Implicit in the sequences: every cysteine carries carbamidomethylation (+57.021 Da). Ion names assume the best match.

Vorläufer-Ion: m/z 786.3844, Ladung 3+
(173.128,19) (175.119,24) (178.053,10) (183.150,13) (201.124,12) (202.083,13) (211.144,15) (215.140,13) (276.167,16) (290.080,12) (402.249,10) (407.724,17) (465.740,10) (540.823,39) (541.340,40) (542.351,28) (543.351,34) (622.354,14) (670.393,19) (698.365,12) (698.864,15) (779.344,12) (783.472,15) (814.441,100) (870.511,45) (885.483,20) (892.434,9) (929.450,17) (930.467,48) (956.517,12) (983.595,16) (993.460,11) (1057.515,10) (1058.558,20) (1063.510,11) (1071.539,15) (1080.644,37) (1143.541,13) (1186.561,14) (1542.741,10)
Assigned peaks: 175.119 is y(1) | 402.249 is y(3) | 814.441 is y(7) | 407.724 is y(7)++ | 885.483 is y(8) | 956.517 is y(9) | 1071.539 is y(10) | 290.080 is b(2) | 1057.515 is b(9) | 1186.561 is b(10) | 1542.741 is b(14)
Assignment: CQ(+0.98)LGDRLNVEVDAAPTVDLNR via the M+1 peak
Certainty: fair, 80%
Alternatives: nothing close
Neutral mass: 2356.131 Da (M+1 peak)

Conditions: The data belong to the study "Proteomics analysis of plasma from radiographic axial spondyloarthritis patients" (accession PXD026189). The sample analysed here came from Homo sapiens. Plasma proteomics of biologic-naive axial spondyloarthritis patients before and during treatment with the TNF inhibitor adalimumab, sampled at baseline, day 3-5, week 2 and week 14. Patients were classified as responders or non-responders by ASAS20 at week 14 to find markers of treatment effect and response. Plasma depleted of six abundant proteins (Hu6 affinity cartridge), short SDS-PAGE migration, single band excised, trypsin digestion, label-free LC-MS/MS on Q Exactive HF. Recorded for this sample: material: depleted plasma; treatment: adalimumab; clinical group: axial spondyloarthritis, non-responder. Cleaved with trypsin. Analysis was carried out on Q Exactive HF.